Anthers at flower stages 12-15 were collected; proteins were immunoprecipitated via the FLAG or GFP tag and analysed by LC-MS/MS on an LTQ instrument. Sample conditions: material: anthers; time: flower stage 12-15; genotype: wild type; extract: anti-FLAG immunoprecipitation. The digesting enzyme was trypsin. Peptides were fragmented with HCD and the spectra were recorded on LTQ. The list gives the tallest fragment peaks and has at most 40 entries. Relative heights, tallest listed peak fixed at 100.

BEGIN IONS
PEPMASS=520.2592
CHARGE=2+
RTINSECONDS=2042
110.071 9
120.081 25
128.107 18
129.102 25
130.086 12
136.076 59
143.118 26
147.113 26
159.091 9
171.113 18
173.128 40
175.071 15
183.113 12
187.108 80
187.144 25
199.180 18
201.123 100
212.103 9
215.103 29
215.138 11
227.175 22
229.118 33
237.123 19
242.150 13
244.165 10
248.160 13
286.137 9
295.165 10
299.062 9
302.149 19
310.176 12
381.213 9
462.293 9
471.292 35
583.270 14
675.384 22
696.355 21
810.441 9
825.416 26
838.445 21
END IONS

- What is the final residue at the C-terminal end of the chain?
  Lysine, written K.

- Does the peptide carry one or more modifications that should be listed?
  No.

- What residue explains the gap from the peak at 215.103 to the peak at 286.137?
  The separation is 71.034, consistent with alanine (A) at residue mass 71.037.

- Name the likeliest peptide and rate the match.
  DVAALMEYK [99%]

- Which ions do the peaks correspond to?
  129.102 -> y1-H2O | 130.086 -> y1-NH3 | 136.076 -> immonium Y | 147.113 -> y1 | 187.108 -> a2 | 215.103 -> b2 | 242.150 -> VAA internal | 286.137 -> b3 | 310.176 -> y2 | 825.416 -> y7

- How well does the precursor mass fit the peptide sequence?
  By calculation the m/z is 520.2601, which means an error of -1.7 ppm.

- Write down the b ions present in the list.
  b2 and b3.

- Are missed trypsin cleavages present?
  None were missed.